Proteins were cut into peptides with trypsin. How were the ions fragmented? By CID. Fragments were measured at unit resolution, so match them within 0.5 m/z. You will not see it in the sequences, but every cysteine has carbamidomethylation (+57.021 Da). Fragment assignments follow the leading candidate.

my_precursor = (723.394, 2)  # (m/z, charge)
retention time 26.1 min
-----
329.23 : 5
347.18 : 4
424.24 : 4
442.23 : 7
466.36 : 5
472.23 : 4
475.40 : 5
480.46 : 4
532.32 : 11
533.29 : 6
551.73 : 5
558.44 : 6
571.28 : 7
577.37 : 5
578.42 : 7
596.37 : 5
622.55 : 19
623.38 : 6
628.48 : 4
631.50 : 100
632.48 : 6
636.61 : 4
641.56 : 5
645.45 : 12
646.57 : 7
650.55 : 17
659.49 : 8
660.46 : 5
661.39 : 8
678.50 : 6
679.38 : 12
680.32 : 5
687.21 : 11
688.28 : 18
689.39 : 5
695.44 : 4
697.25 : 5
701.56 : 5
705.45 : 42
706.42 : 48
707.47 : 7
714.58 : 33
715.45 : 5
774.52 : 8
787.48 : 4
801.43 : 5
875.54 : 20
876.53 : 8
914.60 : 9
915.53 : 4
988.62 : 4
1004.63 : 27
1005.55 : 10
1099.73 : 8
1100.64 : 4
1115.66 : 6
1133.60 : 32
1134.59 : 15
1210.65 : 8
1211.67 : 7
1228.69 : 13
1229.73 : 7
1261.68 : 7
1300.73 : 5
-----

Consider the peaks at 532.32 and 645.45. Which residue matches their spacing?
The spacing comes out at 113.13. That corresponds to leucine or isoleucine (L/I), residue mass 113.08.

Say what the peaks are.
347.18 y3 +EAK, 475.40 y4 +K, 532.32 y5 +G, 645.45 y6 +L, 774.52 y7 +E, 875.54 y8 +T, 1004.63 y9 +E, 1133.60 y10 +E, 1261.68 y11 +K, 631.50 y11²⁺, 688.28 y12²⁺ +I, 442.23 b4, 571.28 b5 +E, 801.43 b7 +TE, 914.60 b8 +L, 1099.73 b10 +GK, 1228.69 b11 +E, 650.55 b12²⁺ +A, 329.23 y3-H2O, 628.48 y6-NH3, 1115.66 y10-H2O, 622.55 y11-H2O²⁺, 424.24 b4-H2O, 1210.65 b11-H2O, 714.58 prec-H2O²⁺, 876.53 y8+i, 915.53 b8+i, 1005.55 y9+i, 1100.64 b10+i, 1134.59 y10+i, 1229.73 b11+i

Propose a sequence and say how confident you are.
AIKEETELGKEAK
Probability correct: 99%
Alternatives: none

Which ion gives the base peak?
Ion y11²⁺ is the peak at m/z 631.50: the last 11 residues (KEETELGKEAK), charge 2+.

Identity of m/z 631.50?
m/z 631.50 is due to y11²⁺, that is, the last 11 residues (KEETELGKEAK), charge 2+.

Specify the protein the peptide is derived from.
Adenylate kinase (adk, P65201), residues 38 to 50.

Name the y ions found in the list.
y3, y4, y5, y6, y7, y8, y9, y10, y11 and y12.